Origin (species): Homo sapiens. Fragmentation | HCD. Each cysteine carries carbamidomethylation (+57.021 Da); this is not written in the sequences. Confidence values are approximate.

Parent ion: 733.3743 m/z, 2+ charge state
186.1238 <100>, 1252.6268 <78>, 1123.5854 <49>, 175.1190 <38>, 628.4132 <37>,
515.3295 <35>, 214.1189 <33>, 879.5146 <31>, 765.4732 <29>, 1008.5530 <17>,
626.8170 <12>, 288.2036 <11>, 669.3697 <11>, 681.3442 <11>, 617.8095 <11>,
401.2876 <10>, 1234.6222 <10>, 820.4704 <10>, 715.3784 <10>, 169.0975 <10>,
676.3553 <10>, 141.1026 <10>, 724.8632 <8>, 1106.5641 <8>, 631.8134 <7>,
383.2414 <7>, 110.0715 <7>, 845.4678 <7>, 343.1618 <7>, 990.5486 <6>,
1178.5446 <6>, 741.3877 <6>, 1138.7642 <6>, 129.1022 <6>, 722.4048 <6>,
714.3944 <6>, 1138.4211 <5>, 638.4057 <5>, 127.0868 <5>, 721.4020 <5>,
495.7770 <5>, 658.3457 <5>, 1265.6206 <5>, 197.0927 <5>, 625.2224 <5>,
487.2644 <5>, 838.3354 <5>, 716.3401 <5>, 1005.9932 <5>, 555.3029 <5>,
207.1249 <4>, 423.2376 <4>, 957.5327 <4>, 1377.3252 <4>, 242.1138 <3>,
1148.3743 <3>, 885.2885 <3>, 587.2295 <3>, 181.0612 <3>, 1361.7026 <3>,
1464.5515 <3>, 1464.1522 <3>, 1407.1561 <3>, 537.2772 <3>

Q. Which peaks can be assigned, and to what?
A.
175.1190 → y1
288.2036 → y2
401.2876 → y3
515.3295 → y4
628.4132 → y5
765.4732 → y6
383.2414 → y6++
879.5146 → y7
1008.5530 → y8
1123.5854 → y9
1252.6268 → y10
626.8170 → y10++
676.3553 → y11++
214.1189 → b2
343.1618 → b3
587.2295 → b5
838.3354 → b7
1178.5446 → b10
990.5486 → y8-H2O
495.7770 → y8-H2O++
1106.5641 → y9-NH3
1234.6222 → y10-H2O
617.8095 → y10-H2O++
197.0927 → b2-NH3
186.1238 → a2
724.8632 → parent-NH3++
110.0715 → H immonium

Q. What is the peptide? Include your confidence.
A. NVEDENHINIIR, firm